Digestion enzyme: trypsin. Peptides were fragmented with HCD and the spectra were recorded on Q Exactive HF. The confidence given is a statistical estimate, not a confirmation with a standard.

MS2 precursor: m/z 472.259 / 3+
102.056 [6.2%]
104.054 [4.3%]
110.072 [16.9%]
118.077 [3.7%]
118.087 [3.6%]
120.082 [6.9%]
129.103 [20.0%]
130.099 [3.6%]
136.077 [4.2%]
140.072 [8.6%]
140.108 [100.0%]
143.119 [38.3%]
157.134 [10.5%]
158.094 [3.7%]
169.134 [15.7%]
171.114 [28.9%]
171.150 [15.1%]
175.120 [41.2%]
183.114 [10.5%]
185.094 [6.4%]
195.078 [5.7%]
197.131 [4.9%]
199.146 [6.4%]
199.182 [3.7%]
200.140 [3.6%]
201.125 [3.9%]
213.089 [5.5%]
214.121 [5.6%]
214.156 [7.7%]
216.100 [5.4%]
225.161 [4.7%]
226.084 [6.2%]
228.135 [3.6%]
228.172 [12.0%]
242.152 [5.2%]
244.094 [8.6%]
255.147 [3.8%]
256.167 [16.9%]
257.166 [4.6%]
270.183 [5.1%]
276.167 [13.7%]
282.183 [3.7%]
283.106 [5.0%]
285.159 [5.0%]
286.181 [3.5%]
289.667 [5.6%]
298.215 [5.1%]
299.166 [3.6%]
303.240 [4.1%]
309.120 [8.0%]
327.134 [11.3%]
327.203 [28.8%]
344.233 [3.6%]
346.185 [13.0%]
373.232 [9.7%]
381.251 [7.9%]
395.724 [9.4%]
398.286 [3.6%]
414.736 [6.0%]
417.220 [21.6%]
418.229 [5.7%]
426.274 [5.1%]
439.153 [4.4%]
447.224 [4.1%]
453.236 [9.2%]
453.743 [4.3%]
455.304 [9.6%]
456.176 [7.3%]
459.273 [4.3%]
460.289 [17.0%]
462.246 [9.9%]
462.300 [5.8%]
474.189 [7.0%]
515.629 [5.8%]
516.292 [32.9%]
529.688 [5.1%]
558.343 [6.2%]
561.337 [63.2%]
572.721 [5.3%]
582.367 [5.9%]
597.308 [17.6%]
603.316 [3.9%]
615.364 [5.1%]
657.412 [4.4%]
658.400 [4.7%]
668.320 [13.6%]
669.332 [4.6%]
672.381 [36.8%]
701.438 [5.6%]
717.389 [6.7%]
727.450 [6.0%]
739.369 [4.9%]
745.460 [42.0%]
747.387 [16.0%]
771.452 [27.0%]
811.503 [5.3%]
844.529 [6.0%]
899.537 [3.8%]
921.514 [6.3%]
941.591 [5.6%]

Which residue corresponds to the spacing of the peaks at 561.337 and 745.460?
Here the gap is 184.123, a match for lysine (K) with propionylation with its residue mass of 184.121.

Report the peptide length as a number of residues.
Residue count: 11.

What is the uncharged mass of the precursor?
That works out to 1413.755 Da: (m/z − 1.00728) × 3.

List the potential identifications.
ETNEPVK(prop)TK(prop)TR
Confidence: strong

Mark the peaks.
175.120 y1, 276.167 y2, 460.289 y3, 561.337 y4, 745.460 y5, 373.232 y5^2, 844.529 y6, 474.189 b4, 158.094 y1-NH3, 727.450 y5-H2O, 213.089 b2-H2O, 327.134 b3-H2O, 456.176 b4-H2O, 102.056 a1, 381.251 int PVK(prop)

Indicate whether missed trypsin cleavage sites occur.
Count: 0.

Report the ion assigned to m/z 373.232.
The annotation at m/z 373.232 is y5^2, which stands for the last 5 residues (KTKTR), charge 2+.

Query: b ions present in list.
b4.